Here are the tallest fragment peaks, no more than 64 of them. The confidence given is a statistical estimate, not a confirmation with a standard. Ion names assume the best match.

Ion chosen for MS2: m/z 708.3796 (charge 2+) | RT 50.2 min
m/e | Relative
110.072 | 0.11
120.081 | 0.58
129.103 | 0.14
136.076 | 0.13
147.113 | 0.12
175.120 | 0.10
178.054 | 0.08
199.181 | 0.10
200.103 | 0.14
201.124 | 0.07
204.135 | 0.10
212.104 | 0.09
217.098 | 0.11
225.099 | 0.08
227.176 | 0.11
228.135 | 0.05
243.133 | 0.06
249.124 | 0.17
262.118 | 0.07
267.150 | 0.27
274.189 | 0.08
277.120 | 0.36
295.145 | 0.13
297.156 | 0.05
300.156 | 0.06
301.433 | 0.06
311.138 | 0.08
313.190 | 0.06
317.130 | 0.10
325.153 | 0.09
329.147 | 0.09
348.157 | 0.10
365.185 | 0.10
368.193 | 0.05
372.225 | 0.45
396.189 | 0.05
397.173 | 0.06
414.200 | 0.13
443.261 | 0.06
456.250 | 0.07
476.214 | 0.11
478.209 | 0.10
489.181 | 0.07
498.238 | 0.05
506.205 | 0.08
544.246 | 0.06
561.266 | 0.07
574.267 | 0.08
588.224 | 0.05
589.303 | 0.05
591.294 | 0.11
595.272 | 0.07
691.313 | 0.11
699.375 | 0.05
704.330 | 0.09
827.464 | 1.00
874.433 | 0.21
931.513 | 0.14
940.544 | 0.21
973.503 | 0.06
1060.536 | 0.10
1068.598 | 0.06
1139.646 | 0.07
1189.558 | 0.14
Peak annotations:
  147.113 y(1) +K
  372.225 y(4) +PGA
  443.261 y(5) +A
  827.464 y(9)
  940.544 y(10) +L
  1068.598 y(11) +Q
  1139.646 y(12) +A
  277.120 b(2) +FE
  348.157 b(3) +A
  476.214 b(4) +Q
  589.303 b(5) +L
  973.503 b(9)
  129.103 y(1)-H2O
  201.124 y(2)-NH3
  313.190 y(7)-H2O++
  249.124 a(2)
  699.375 parent-H2O++
  200.103 internal AQ
  297.156 internal APGA
  311.138 internal EAQ-H2O
  329.147 internal EAQ
  456.250 internal PSSLA
  120.081 immonium F
Best candidate: FEAQLPSSLAPGAK
Conf.: confident
Molecular formula: C64H102N16O20 | Specificity: one end was not made by the enzyme | Stretches of unproven order: F1-E2, P6-L9, P11-A13

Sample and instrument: In terms of species, the sample is from Danio rerio. Recorded for this sample: material: gastrointestinal tract. The peptides result from digestion with trypsin. The peptide ions were fragmented by HCD; the mass spectrometer was Q Exactive HF.